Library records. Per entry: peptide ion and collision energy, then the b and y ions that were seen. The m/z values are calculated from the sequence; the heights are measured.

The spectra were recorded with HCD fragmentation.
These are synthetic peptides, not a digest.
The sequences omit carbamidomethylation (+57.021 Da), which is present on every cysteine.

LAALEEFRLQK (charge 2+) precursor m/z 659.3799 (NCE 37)
147.113 80 y1
185.128 999 b2
256.166 569 b3
275.171 30 y2
369.250 20 b4
388.255 50 y3
475.259 50 y7++
531.801 90 y8++
544.357 70 y4
567.319 60 y9++
602.838 40 y10++
691.425 290 y5
820.468 400 y6
930.504 50 b8
949.510 669 y7
1043.588 10 b9
1062.594 300 y8
1133.631 350 y9
1171.647 20 b10
1204.668 120 y10

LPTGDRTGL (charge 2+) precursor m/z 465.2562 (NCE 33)
132.102 10 y1
211.144 70 b2
399.709 40 b8++
408.714 879 y8++
446.272 70 y4
561.299 30 y5
618.321 490 y6
719.368 999 y7
798.410 30 b8
816.421 320 y8

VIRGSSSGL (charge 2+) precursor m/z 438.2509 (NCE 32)
132.102 709 y1
189.123 549 y2
213.160 30 b2
276.155 50 y3
369.261 90 b3
426.282 20 b4
513.314 120 b5
600.346 220 b6
663.342 260 y7
687.378 420 b7
744.400 999 b8
776.426 130 y8

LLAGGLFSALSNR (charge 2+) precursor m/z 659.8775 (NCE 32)
175.119 70 y1
227.175 939 b2
289.162 50 y2
298.213 110 b3
355.234 20 b4
376.194 210 y3
397.711 20 y7++
412.255 190 b5
489.278 170 y4
525.340 40 b6
546.793 20 y11++
560.315 220 y5
603.336 20 y12++
647.347 589 y6
794.416 759 y7
907.500 140 y8
964.521 190 y9
1021.543 519 y10
1092.580 999 y11
1205.664 50 y12

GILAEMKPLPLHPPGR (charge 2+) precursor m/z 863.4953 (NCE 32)
171.113 50 b2
175.119 10 y1
284.197 150 b3
329.193 40 y3
355.234 70 b4
426.246 410 y4
484.277 90 b5
492.293 30 y9++
556.340 50 y10++
563.305 50 y5
615.317 50 b6
621.861 40 y11++
686.382 20 y12++
721.900 40 y13++
743.412 10 b7
773.442 190 y7
778.443 50 y14++
840.465 20 b8
886.526 30 y8
953.549 20 b9
983.578 999 y9
1111.673 160 y10
1242.714 120 y11
1300.745 120 b12
1371.757 80 y12
1442.794 60 y13

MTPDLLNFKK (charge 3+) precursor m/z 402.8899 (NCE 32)
147.113 686 y1
211.642 20 y3++
233.095 616 b2
268.663 30 y4++
275.208 525 y2
325.205 30 y5++
381.747 101 y6++
422.276 504 y3
439.261 262 y7++
445.175 30 b4
487.787 807 y8++
536.319 807 y4
538.311 81 y9++
649.403 777 y5
762.487 676 y6
877.514 999 y7
974.567 40 y8